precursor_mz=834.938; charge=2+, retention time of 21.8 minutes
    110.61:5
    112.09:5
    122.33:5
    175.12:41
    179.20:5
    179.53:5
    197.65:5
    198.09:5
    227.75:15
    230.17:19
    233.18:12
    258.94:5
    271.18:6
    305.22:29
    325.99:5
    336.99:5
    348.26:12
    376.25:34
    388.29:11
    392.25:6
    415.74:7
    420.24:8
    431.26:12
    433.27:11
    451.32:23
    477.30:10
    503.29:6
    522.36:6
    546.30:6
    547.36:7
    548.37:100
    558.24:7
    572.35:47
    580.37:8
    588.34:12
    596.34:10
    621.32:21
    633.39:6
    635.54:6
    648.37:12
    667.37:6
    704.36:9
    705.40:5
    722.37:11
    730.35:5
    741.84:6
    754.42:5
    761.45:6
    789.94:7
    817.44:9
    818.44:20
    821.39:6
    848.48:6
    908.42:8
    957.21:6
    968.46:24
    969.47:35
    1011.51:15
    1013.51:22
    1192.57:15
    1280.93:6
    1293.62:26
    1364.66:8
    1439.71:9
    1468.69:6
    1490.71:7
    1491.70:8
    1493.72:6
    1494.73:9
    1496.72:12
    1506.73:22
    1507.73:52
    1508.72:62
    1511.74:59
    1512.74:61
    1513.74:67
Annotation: 175.12 -> y1 +R, 503.29 -> y5, 821.39 -> y8 +ASC(cam), 908.42 -> y9 +S, 1192.57 -> y12 +GNL, 1293.62 -> y13 +T, 376.25 -> b1 +(tmtpro)-A, 477.30 -> b2 +T, 648.37 -> b4 +GN, 761.45 -> b5 +L, 848.48 -> b6 +S, 271.18 -> y2-NH3, 348.26 -> a1, 112.09 -> immonium R-NH3, 305.22 -> cleaved tag
Ranking: {"(tmtpro)-ATGNLSASC(cam)GSALR": "99%"}
Modified residues: a TMTpro tag on the N-terminus and carbamidomethylation on C9
Formula: C61[13C]7H118N20[15N]2O24S
Explained intensity: 18%
Cleavages seen: 7 of 13
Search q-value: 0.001
From protein: RUN and FYVE domain-containing protein 1 (RUFY1, Q96T51)
Location: 73-86
Protein's organism: Homo sapiens
Measured neutral mass: 1667.861 Da
Residues the ladder does not order: G3-N4, A7-C9, G10-L13

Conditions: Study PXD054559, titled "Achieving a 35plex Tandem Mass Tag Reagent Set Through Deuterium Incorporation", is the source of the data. Species sampled: Homo sapiens. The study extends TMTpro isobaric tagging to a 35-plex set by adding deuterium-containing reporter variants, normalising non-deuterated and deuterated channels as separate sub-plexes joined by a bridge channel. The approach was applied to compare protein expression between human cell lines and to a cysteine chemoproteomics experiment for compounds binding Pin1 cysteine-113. Recorded for this sample: material: cells. For digestion, trypsin was used. Precursors were fragmented using HCD.